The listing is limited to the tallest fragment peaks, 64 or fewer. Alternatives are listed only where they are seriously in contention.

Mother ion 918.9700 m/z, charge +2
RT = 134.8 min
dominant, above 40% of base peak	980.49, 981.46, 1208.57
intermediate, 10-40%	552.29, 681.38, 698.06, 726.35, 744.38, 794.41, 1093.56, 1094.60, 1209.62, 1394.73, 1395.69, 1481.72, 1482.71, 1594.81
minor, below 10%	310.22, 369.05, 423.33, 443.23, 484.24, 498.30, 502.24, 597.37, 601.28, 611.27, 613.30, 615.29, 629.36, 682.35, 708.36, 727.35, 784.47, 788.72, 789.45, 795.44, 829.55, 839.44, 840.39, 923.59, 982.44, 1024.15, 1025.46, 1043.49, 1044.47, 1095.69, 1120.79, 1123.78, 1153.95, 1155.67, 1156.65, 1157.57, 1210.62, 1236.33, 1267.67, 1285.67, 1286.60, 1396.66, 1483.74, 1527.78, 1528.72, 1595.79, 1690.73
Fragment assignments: 310.22: y2 +YK; 423.33: y3 +I; 552.29: y4 +E; 681.38: y5 +E; 794.41: y6 +L; 923.59: y7 +E; 980.49: y8 +G; 1093.56: y9 +L; 1208.57: y10 +D; 1394.73: y11 +W; 698.06: y11++; 1481.72: y12 +S; 1594.81: y13 +L; 443.23: b4; 629.36: b5 +W; 744.38: b6 +D; 1043.49: b9 +LGE; 1156.65: b10 +L; 1285.67: b11 +E; 1527.78: b13 +EI; 1690.73: b14 +Y; 611.27: b5-H2O; 726.35: b6-H2O; 839.44: b7-H2O; 1025.46: b9-H2O; 1267.67: b11-H2O; 601.28: a5; 829.55: a7; 682.35: y5 13C; 795.44: y6 13C; 840.39: b7-H2O 13C; 981.46: y8 13C; 1044.47: b9 13C; 1094.60: y9 13C; 1209.62: y10 13C; 1286.60: b11 13C; 1395.69: y11 13C; 1482.71: y12 13C; 1528.72: b13 13C; 1595.79: y13 13C
Potential peptides:
1) IELSWDLGELEEIYK 99%
Theoretical neutral mass: 1835.9193 Da | Matched intensity: 83% | Backbone bonds with an ion: 13 of 14 | Observed mass: 1835.925 Da

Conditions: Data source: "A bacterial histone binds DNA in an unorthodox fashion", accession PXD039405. Proteins were proteolysed with trypsin. Note that fragmentation was by CID. MS2 resolution: low (0.5 m/z tolerance).